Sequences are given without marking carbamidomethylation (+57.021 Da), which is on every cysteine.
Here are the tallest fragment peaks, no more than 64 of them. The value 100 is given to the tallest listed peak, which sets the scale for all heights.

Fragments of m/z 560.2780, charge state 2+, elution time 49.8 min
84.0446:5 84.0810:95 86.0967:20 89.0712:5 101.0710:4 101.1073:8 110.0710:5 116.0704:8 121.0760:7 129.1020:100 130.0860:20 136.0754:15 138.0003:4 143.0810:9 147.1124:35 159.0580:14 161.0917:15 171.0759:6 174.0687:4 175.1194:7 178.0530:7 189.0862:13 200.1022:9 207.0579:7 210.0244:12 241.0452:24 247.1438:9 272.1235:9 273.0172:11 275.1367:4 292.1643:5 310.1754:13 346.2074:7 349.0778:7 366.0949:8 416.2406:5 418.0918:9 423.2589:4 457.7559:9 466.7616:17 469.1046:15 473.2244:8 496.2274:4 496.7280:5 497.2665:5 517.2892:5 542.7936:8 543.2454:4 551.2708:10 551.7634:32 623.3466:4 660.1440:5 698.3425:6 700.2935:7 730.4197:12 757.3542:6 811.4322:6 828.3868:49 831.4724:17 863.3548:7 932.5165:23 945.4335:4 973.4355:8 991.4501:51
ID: KYAMEQSIK with a sodium ion in place of a proton (+21.982 Da) (unlocalised)
How sure: 0.90
Other possibilities: none found
Marked peaks: y_1-H2O+ at 129.1020, K-NH3 immonium at 84.0810, y_8+ at 991.4501, y_7+ at 828.3868, y_1+ at 147.1124, p-NH3++ at 551.7634, L/I immonium at 86.0967, y_1-NH3+ at 130.0860, Y immonium at 136.0754, p-H2O++ at 551.2708, b_8+ at 973.4355, a_1+ at 101.1073, y_6+ at 757.3542, y_8++ iso1 at 496.7280, b_2+ at 292.1643, Q-NH3 immonium at 84.0446, y_8++ at 496.2274, b_2-NH3+ at 275.1367, Q immonium at 101.0710

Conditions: The study covers Homo sapiens and Mus musculus. Cleaved with trypsin. For these measurements the instrument was Q Exactive.